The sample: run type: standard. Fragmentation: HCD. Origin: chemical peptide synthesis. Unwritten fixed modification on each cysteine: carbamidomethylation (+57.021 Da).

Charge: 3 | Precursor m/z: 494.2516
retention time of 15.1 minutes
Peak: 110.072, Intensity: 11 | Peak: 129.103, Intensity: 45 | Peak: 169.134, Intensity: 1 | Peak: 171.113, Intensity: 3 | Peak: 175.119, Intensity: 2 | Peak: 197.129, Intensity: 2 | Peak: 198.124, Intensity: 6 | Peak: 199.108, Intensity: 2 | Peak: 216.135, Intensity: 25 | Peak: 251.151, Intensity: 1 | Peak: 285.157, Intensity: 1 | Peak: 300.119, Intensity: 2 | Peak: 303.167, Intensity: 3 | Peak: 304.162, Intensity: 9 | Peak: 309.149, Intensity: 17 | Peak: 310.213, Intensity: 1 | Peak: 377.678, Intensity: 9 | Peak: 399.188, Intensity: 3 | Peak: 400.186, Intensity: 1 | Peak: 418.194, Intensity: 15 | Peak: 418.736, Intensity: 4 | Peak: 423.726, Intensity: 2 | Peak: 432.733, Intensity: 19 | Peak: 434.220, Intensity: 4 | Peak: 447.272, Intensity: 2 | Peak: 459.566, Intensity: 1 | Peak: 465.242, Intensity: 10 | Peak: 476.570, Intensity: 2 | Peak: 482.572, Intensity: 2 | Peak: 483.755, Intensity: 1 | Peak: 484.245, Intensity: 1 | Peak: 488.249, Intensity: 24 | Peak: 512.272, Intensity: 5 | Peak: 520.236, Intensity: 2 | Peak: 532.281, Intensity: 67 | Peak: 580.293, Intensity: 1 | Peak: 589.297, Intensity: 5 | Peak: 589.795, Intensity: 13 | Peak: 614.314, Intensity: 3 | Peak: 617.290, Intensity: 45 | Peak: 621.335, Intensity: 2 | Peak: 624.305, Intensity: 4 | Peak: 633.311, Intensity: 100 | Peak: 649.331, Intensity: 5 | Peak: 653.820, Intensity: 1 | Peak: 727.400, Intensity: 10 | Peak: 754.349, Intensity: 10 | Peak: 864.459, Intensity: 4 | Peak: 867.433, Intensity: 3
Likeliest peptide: SKSDPVLHPSEER, probability 99%
Modifications: none
Monoisotopic mass: 1479.7318 Da
Matched intensity: 87%
Residues the ladder does not order: S10-E11
Assignments:
Imm-H 110.072
int PV-CO 169.134
y1 175.119
int PV 197.129
b2-H2O 198.124
b2-NH3 199.108
b2 216.135
int LH 251.151
b3-H2O 285.157
int SDP 300.119
b3 303.167
y2 304.162
y5++ 309.149
int PVL 310.213
y6++ 377.678
int SDPV 399.188
b4-H2O 400.186
b4 418.194
b8-H2O++ 423.726
b8++ 432.733
y7++ 434.220
int PVLH 447.272
y12+++ 465.242
y8++ 483.755
precursor-H2O+++ 488.249
y4 520.236
y9++ 532.281
b11-H2O++ 580.293
b11++ 589.297
y10++ 589.795
b6 614.314
y5 617.290
y11-H2O++ 624.305
y11++ 633.311
b12++ 653.820
b7 727.400
y6 754.349
b8 864.459
y7 867.433